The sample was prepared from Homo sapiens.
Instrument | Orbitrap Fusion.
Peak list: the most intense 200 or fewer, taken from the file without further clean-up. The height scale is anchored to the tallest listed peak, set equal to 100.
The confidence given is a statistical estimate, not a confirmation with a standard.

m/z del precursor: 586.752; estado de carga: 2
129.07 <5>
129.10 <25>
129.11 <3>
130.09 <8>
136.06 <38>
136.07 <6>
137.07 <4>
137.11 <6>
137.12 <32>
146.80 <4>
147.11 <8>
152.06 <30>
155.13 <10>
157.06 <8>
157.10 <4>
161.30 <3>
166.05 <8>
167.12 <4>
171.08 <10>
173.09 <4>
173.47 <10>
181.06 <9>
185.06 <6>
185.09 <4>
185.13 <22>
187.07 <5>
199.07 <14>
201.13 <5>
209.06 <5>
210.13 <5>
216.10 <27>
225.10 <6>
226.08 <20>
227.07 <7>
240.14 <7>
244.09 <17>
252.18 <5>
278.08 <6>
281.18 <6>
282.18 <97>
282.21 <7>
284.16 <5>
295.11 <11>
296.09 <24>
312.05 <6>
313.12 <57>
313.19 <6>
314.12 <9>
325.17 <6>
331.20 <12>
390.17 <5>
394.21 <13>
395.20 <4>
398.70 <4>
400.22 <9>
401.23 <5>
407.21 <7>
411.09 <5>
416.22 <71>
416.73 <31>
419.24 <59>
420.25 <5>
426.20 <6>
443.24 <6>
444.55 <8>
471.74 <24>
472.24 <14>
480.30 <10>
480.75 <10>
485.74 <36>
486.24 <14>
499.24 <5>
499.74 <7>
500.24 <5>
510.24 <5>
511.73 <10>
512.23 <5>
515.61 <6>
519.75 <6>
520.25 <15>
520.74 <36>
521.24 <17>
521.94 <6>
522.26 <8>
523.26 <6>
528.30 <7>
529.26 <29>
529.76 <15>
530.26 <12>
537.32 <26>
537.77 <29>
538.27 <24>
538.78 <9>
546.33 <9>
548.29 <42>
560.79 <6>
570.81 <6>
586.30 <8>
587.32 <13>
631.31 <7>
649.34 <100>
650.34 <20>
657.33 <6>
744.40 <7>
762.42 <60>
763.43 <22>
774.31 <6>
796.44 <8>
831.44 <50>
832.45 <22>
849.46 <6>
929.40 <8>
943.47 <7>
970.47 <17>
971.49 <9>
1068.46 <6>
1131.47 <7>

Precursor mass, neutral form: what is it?
By the relation M = (m/z − 1.00728) × 2, M is 1171.489 Da.

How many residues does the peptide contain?
Peptide length = 9 residues.

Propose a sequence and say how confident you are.
NES(+79.97)LTEHPR(+10.01)
Probability correct: 0.99
Runners-up: none in contention

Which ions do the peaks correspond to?
y1 185.13 | y2 282.18 | y3 419.24 | y4 548.29 | y5 649.34 | y5++ 325.17 | y6 762.42 | b2 244.09 | b3 411.09 | y1-H2O 167.12 | y3-H2O 401.23 | y5-H2O 631.31 | y6-H2O 744.40 | y7-H3PO4 831.44 | y7-H3PO4++ 416.22 | y8-H3PO4++ 480.75 | b2-H2O 226.08 | b2-NH3 227.07 | b3-H3PO4 313.12 | b4-H3PO4 426.20 | a2 216.10 | precursor-H3PO4++ 537.77 | b3-H3PO4 13C 314.12 | y7-H3PO4++ 13C 416.73 | y3 13C 420.25 | precursor-H3PO4++ 13C 538.27 | precursor-H3PO4++ 13C2 538.78 | y5 13C 650.34 | y6 13C 763.43 | y7-H3PO4 13C 832.45